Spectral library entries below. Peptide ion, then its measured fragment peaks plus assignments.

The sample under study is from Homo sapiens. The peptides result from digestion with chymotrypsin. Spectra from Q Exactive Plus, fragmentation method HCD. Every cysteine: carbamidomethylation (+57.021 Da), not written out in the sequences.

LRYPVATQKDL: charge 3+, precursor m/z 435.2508
102.06 39
110.07 178
120.08 999
129.10 390
132.10 45 y_1
136.08 211 Imm-Y
156.08 45
166.09 243
169.13 40
182.08 39
187.14 50
210.95 48
229.15 155
233.16 279
240.13 105
251.66 122
253.17 44 b_2-NH3
270.19 64 b_2
279.13 155
301.19 59
331.22 46
333.16 42
351.17 60
375.23 52 y_3
386.21 43
433.26 249 b_3
473.24 43
479.26 65
487.24 42
493.75 75
499.29 40
513.80 48
592.38 50
601.38 50 a_5
608.30 127
629.38 67 b_5
640.35 163
675.37 40 y_6
721.38 57
753.37 44
ID confidence: almost certain, 99%

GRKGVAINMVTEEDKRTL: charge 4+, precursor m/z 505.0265
102.06 120 Imm-E
104.05 158 Imm-M
110.07 371
120.08 340
129.10 544
136.08 171
156.08 121
157.13 199
166.09 158
170.09 137
173.13 110
178.05 137
187.14 172
201.12 112
210.03 156
218.10 161
235.66 216
246.09 207
271.18 566
285.18 109 b_6²⁺
327.72 999
341.72 116 b_7²⁺
431.71 874
439.24 262
439.74 130
470.32 129 a_5
477.26 113
496.25 496 y_8²⁺
498.31 130 b_5
517.35 257 y_4
541.36 118 a_6
545.79 315 y_9²⁺
569.35 440 b_6
611.31 342 y_10²⁺
659.82 149 y_11-NH3²⁺
668.33 554 y_11²⁺
761.41 136 y_6
890.46 133 y_7
991.50 435 y_8
1090.57 118 y_9
ID confidence: almost certain, 99%

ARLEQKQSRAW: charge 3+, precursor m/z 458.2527
101.07 164 Imm-Q
110.07 135
129.10 999
159.09 150 Imm-W
188.07 135
205.10 88 y_1
211.12 131 b_2-NH3
228.15 141 b_2
240.13 203
253.64 136
315.16 95 y_5-H2O²⁺
341.23 92 b_3
346.20 122
390.55 162
396.23 203
418.74 83 b_7-H2O²⁺
419.23 142 b_7-NH3²⁺
427.74 139 b_7²⁺
435.20 227
442.28 122 a_4
443.23 129 y_7-H2O²⁺
443.73 133 y_7-NH3²⁺
452.25 100
452.58 620 precursor-NH3³⁺
470.27 658 b_4
487.30 110
512.76 149
517.25 108
519.27 603 y_4
534.27 251
570.34 95
593.84 85
598.33 452 b_5
598.78 458
599.27 199
629.31 80 y_5-H2O
630.30 188 y_5-NH3
647.33 905 y_5
726.42 211 b_6
775.42 118 y_6
ID confidence: almost certain, 99%